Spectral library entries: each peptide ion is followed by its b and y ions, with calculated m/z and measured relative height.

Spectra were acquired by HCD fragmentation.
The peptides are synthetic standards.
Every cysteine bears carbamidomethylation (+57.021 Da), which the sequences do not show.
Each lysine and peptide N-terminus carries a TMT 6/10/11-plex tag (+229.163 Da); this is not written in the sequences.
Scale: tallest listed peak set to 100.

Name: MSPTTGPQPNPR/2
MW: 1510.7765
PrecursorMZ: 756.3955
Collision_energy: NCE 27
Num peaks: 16
175.1190 7 y1
272.1717 31 y2
361.2107 100 b1
448.2427 100 b2
483.2674 20 y4
576.2938 10 y11++
646.3431 13 b4
708.3787 14 y6
765.4002 28 y7
804.4123 16 b6
866.4479 8 y8
967.4955 5 y9
1029.5237 39 b8
1064.5483 61 y10
1151.5803 48 y11
1240.6194 16 b10

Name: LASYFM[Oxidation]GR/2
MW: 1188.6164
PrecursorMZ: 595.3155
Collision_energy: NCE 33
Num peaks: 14
175.1190 57 y1
232.1404 29 y2
343.2543 100 b1
379.1758 5 y3
414.2914 42 b2
501.3234 40 b3
526.2442 4 y4
664.3867 82 b4
689.3076 6 y5
776.3396 9 y6
811.4551 67 b5
847.3767 29 y7
958.4905 16 b6
1015.5120 8 b7

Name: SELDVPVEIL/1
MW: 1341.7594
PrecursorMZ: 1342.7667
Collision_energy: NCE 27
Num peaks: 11
317.2022 1 b1
446.2448 4 b2
559.3289 6 b3
570.3497 6 y5
669.4182 1 y6
674.3558 54 b4
773.4243 100 b5
870.4770 4 b6
969.5454 11 b7
1098.5880 19 b8
1211.6721 21 b9

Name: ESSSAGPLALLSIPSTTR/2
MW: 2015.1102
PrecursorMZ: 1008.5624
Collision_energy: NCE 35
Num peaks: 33
175.1190 27 y1
276.1666 8 y2
359.2128 60 b1
377.2143 6 y3
446.2448 30 b2
464.2463 3 y4
533.2769 31 b3
561.2991 100 y5
620.3089 55 b4
674.3832 17 y6
691.3460 52 b5
748.3675 64 b6
761.4152 37 y7
845.4202 8 b7
874.4993 33 y8
958.5043 38 b8
987.5833 36 y9
1029.5414 68 b9
1058.6205 27 y10
1142.6255 47 b10
1171.7045 6 y11
1255.7096 31 b11
1268.7573 46 y12
1325.7787 80 y13
1342.7416 27 b12
1396.8158 34 y14
1455.8257 14 b13
1483.8479 27 y15
1552.8784 2 b14
1570.8799 24 y16
1639.9104 4 b15
1657.9119 44 y17
1842.0057 7 b17

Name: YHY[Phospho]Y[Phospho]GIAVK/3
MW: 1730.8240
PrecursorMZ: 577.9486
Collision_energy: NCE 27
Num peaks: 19
273.6943 1 y3++
376.2757 45 y1
387.1647 9 b3++
393.2336 1 b1
475.3441 58 y2
508.6795 32 b4++
530.2924 10 b2
537.1902 100 b5++
546.3813 85 y3
593.7323 79 b6++
601.7767 2 y7++
629.2509 71 b7++
659.4653 5 y4
678.7850 8 b8++
716.4868 11 y5
773.3221 1 b3
959.5165 3 y6
1073.3733 5 b5
1186.4573 2 b6

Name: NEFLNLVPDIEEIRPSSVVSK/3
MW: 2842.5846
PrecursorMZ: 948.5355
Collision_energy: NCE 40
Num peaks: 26
344.2131 36 b1
376.2757 53 y1
463.3078 30 y2
473.2557 85 b2
544.8349 2 y8++
562.3762 19 y3
601.3770 25 y9++
620.3242 71 b3
661.4446 6 y4
665.8983 9 y10++
733.4082 47 b4
748.4766 9 y5
786.9615 35 y12++
835.5087 7 y6
844.4750 5 y13++
847.4511 100 b5
893.0014 26 y14++
932.5614 63 y7
960.5352 57 b6
999.0776 4 y16++
1059.6036 29 b7
1201.7466 6 y9
1271.6833 5 b9
1330.7892 3 y10
1572.9159 7 y12
1784.9956 13 y14

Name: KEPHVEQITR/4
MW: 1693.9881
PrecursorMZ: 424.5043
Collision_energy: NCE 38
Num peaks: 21
175.1190 37 y1
276.1666 15 y2
294.2177 20 b1++
317.5323 15 b4+++
358.7390 100 b2++
389.2507 18 y3
393.5693 5 b6+++
407.2654 79 b3++
436.2555 2 b7+++
441.7432 9 y7++
475.7948 93 b4++
490.2696 4 y8++
517.3093 40 y4
525.3290 5 b5++
587.4281 4 b1
589.8503 7 b6++
646.3519 54 y5
653.8796 2 b7++
716.4707 4 b2
745.4203 26 y6
882.4792 2 y7

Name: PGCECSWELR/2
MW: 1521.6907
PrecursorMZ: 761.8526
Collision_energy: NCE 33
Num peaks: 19
175.1190 60 y1
288.2030 100 y2
327.2230 1 b1
345.6821 2 y5++
384.2444 8 b2
417.2456 4 y3
544.2751 8 b3
603.3250 4 y4
673.3177 16 b4
690.3569 6 y5
833.3483 13 b5
850.3876 13 y6
920.3804 26 b6
979.4302 4 y7
1106.4597 16 b7
1139.4608 3 y8
1196.4823 8 y9
1235.5023 38 b8
1348.5863 13 b9

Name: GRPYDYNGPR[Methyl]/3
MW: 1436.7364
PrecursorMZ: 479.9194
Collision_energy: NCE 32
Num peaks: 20
172.1080 6 y3++
189.1346 15 y1
222.1500 18 b2++
229.1295 1 y4++
286.1874 5 y2
310.6612 1 y5++
343.2088 48 y3
352.2081 3 b4++
409.7216 100 b5++
443.2928 3 b2
457.2518 17 y4
491.2532 7 b6++
498.2327 5 y8++
548.2747 10 b7++
576.7854 24 b8++
620.3151 39 y5
625.3118 9 b9++
735.3420 10 y6
898.4053 2 y7
995.4581 6 y8

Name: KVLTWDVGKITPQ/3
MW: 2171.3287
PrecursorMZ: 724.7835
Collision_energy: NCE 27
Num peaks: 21
147.0764 7 y1
244.1292 100 y2
343.7519 7 b2++
345.1768 22 y3
400.2939 20 b3++
450.8178 18 b4++
486.3080 2 y7++
543.8574 16 b5++
601.3709 58 b6++
650.9051 36 b7++
679.4158 7 b8++
815.5188 2 y5
858.0448 11 b9++
872.5403 13 y6
900.6282 2 b4
914.5868 20 b10++
965.1107 58 b11++
971.6087 13 y7
1086.6356 7 y8
1272.7150 2 y9
1373.7626 2 y10

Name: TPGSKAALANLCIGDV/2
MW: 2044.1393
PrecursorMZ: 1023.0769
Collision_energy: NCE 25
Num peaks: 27
331.2179 33 b1
403.2187 3 y4
485.2921 1 b3
563.2494 11 y5
592.8738 10 b8++
628.3923 11 b9++
676.3334 3 y6
685.4138 14 b10++
741.9559 35 b11++
790.3763 3 y7
821.9712 73 b12++
857.9716 15 y15++
861.4135 3 y8
878.5132 85 b13++
907.0239 25 b14++
929.5820 3 b5
964.5374 100 b15++
974.4976 2 y9
1000.6191 5 b6
1045.5347 1 y10
1071.6562 5 b7
1116.5718 1 y11
1184.7404 7 b8
1255.7775 6 b9
1369.8203 2 b10
1482.9044 4 b11
1714.9359 5 y15

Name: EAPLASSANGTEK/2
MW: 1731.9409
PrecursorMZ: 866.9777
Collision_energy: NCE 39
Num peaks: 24
359.2128 100 b1
376.2757 38 y1
430.2499 69 b2
505.3183 12 y2
527.3027 13 b3
606.3660 6 y3
640.3867 16 b4
663.3875 13 y4
711.4238 12 b5
777.4304 10 y5
798.4559 5 b6
848.4675 7 y6
885.4879 4 b7
935.4995 7 y7
956.5250 2 b8
1022.5316 11 y8
1070.5680 3 b9
1093.5687 7 y9
1127.5895 1 b10
1206.6527 2 y10
1228.6371 1 b11
1303.7056 11 y11
1357.6797 2 b12
1374.7427 4 y12

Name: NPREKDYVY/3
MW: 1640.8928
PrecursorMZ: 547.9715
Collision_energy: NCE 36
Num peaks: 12
182.0812 64 y1
281.1496 18 y2
299.1871 18 b3++
344.2131 100 b1
363.7084 9 b4++
599.8508 55 b6++
649.8508 73 y8++
681.3825 36 b7++
726.4096 9 b4
730.9167 9 b8++
916.4977 9 y5
1045.5403 18 y6